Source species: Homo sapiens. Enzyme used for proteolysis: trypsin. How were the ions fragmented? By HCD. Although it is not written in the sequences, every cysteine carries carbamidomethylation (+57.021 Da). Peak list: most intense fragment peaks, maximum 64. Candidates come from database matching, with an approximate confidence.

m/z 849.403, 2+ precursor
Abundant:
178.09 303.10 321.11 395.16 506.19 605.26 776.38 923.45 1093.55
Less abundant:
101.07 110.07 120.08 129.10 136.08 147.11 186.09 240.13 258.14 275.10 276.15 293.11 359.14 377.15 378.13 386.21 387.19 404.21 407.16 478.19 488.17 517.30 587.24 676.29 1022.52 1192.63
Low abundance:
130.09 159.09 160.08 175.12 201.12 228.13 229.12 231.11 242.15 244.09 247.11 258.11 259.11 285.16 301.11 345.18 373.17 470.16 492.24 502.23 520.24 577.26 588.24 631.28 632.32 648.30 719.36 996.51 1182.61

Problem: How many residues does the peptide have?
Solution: Its length is 15 residues.

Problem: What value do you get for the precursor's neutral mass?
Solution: Neutral mass = 2 × (m/z − 1.00728) = 1696.791 Da.

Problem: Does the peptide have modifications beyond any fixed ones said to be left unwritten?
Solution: Yes. To report: acetylation on the N-terminus.

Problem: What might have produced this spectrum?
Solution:
1. [+42.0106]-YDGQVAVFGSDLQEK - almost certain

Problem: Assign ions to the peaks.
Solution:
147.11 y(1)
276.15 y(2)
404.21 y(3)
517.30 y(4)
632.32 y(5)
719.36 y(6)
776.38 y(7)
923.45 y(8)
1022.52 y(9)
1093.55 y(10)
1192.63 y(11)
321.11 b(2)
378.13 b(3)
506.19 b(4)
605.26 b(5)
676.29 b(6)
129.10 y(1)-H2O
130.09 y(1)-NH3
258.14 y(2)-H2O
386.21 y(3)-H2O
387.19 y(3)-NH3
303.10 b(2)-H2O
488.17 b(4)-H2O
587.24 b(5)-H2O
178.09 a(1)
293.11 a(2)
478.19 a(4)
577.26 a(5)
648.30 a(6)
186.09 internal-GQ
201.12 internal-DL-CO
228.13 internal-QV
229.12 internal-DL
242.15 internal-LQ
258.11 internal-QE
285.16 internal-GQV
301.11 internal-DGQ
373.17 internal-GSDL
407.16 internal-FGSD
101.07 imm Q
120.08 imm F
136.08 imm Y